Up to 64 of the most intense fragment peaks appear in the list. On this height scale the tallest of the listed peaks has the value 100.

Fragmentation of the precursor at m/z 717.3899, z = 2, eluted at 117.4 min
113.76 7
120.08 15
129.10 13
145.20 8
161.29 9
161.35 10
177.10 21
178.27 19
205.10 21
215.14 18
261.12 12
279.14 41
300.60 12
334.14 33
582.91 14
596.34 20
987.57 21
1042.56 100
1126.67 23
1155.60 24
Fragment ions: 279.14 = y2, 987.57 = y9, 205.10 = b2, 334.14 = b3, 1042.56 = b10, 215.14 = y2-CH4SO, 177.10 = a2, 120.08 = imm(F)
Ranked matches:
* GFEIKPEIAGLM[+15.9949]L | 85%
Mods: oxidation on M12 | Formula: C66H108N14O19S | Error: +1.2 ppm | From protein: Probable manganese-dependent inorganic pyrophosphatase (ppaC, P65752) | Species: Staphylococcus aureus | Precursor neutral mass: 1432.765 Da | Residues the ladder does not order: G1-F2, K5-G10, M12-L13

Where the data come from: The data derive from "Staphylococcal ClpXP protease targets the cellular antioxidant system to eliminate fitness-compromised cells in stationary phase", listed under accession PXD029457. Organism of origin: Staphylococcus aureus. The peptides result from digestion with trypsin. The mass spectrometer was Orbitrap Fusion Lumos.